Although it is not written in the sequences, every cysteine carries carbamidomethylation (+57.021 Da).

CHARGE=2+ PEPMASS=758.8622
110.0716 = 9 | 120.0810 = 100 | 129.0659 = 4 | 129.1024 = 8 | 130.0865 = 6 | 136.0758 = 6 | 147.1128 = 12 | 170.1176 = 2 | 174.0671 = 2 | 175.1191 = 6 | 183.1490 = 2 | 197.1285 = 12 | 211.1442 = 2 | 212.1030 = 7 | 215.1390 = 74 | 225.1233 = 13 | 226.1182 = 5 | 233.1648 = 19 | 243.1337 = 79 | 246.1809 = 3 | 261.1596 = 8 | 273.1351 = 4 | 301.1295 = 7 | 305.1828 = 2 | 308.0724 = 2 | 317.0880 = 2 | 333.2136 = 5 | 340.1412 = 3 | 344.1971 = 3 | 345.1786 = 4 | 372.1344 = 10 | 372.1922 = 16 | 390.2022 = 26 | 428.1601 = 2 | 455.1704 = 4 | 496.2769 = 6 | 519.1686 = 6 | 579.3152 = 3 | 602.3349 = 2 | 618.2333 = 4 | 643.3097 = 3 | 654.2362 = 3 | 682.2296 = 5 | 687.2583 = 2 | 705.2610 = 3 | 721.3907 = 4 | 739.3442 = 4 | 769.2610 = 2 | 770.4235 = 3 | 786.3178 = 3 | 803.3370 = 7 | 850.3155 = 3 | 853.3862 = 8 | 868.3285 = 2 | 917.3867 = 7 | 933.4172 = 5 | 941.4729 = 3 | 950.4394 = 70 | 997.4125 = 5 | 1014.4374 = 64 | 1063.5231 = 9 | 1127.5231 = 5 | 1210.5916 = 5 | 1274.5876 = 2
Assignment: EIFLPNCM(+15.99)YSVK
Confidence: near certain
Precursor mass error: -0.2 ppm
Bond coverage: 10 of 11
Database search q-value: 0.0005
Order taken from the database: E1-I2
Assignments: 120.0810: Imm-F; 129.1024: y(1)-H2O+; 130.0865: y(1)-NH3+; 136.0758: Imm-Y; 147.1128: y(1)+; 183.1490: int. LP-CO; 211.1442: int. LP; 212.1030: int. PN; 215.1390: a(2)+; 225.1233: b(2)-H2O+; 233.1648: int. IF-CO; 243.1337: b(2)+; 246.1809: y(2)+; 261.1596: int. IF; 308.0724: int. CM(+15.99); 333.2136: y(3)+; 372.1344: int. PNC; 372.1922: b(3)-H2O+; 390.2022: b(3)+; 496.2769: y(4)+; 519.1686: int. PNCM(+15.99); 579.3152: y(5)-CH4SO+; 643.3097: y(5)+; 682.2296: int. PNCM(+15.99)Y; 739.3442: y(6)-CH4SO+; 769.2610: int. PNCM(+15.99)YS; 786.3178: y(6)-NH3+; 803.3370: y(6)+; 853.3862: y(7)-CH4SO+; 917.3867: y(7)+; 950.4394: y(8)-CH4SO+; 997.4125: y(8)-NH3+; 1014.4374: y(8)+; 1063.5231: y(9)-CH4SO+; 1127.5231: y(9)+; 1210.5916: y(10)-CH4SO+; 1274.5876: y(10)+

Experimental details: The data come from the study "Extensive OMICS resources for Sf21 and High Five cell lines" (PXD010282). Species in the dataset: Spodoptera frugiperda and Trichoplusia ni. Recorded for this sample: strain: Sf21; material: cells; extract: tryptic peptides, high pH reversed-phase prefractionated; method: MaxQuant Andromeda peak list, HCD FTMS. Digestion was done with trypsin. The peak lists were processed by MaxQuant, which moves fragments of known charge to their 1+ m/z.